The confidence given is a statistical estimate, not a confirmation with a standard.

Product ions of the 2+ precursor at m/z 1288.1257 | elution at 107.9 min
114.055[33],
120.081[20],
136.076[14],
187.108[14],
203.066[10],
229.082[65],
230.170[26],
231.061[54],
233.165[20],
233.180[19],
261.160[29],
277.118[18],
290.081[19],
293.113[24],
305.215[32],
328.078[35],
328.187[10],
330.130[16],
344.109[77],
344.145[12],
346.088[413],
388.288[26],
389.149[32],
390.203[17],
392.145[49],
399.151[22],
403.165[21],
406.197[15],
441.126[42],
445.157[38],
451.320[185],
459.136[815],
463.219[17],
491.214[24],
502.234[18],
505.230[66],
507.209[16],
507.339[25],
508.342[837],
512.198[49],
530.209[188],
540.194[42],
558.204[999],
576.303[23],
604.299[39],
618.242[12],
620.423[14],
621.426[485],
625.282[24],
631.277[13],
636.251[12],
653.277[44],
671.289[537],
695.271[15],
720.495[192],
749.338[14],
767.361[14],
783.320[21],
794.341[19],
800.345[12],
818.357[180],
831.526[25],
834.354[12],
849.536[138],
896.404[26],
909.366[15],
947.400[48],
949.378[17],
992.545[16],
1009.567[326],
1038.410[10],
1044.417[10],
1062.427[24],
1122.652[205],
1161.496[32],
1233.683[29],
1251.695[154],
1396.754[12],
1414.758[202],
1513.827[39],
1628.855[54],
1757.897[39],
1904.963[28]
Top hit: [Acetyl]-ADDDVLFEDVYELC[Carbamidomethyl]EVIGK[TMTpro], very strong
Share of listed intensity explained: 93% | Protein's organism: Rattus norvegicus
Ions assigned: b5 = 558.204; y2 = 508.342; b4 = 459.136; b6 = 671.289; y3 = 621.426; internal DDD = 346.088; y6 = 1009.567; y7 = 1122.652; y9 = 1414.758; y4 = 720.495; a5 = 530.209; y1 = 451.320; b7 = 818.357; y8 = 1251.695; y5 = 849.536; b3 = 344.109; internal LFED = 505.230; b2 = 229.082; internal DD = 231.061; y11 = 1628.855; internal FED = 392.145; b8 = 947.400; b6-H2O = 653.277; b4-H2O = 441.126; b5-H2O = 540.194; y12 = 1757.897; y10 = 1513.827; internal DDDV = 445.157; b1 = 114.055; b10 = 1161.496; cleaved tag = 305.215; internal C[Carbamidomethyl]EV = 389.149; internal LF = 261.160; y8-H2O = 1233.683; y13 = 1904.963; y5-H2O = 831.526; b9 = 1062.427; internal FEDV = 491.214; internal YE = 293.113; internal ELC[Carbamidomethyl] = 403.165; F immonium = 120.081; internal LF-CO = 233.165; internal C[Carbamidomethyl]E = 290.081; internal FE = 277.118; internal LC[Carbamidomethyl]EV = 502.234; internal LFE = 390.203; internal EDVY = 507.209; y6-NH3 = 992.545; internal DDV = 330.130; internal YEL = 406.197; Y immonium = 136.076; internal EDV = 344.145; b7-H2O = 800.345; y9-H2O = 1396.754; internal DD-CO = 203.066; internal DVL = 328.187; b9-H2O = 1044.417

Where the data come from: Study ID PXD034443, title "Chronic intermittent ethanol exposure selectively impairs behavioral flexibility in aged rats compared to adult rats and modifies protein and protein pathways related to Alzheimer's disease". Organism(s): Rattus norvegicus. Recorded for this sample: material: hippocampus; time: aged (70 weeks old at start); tmt mix: ethanol gavage and water gavage rats; fraction: 9. The digestion used trypsin. Analysis was carried out on Q Exactive HF.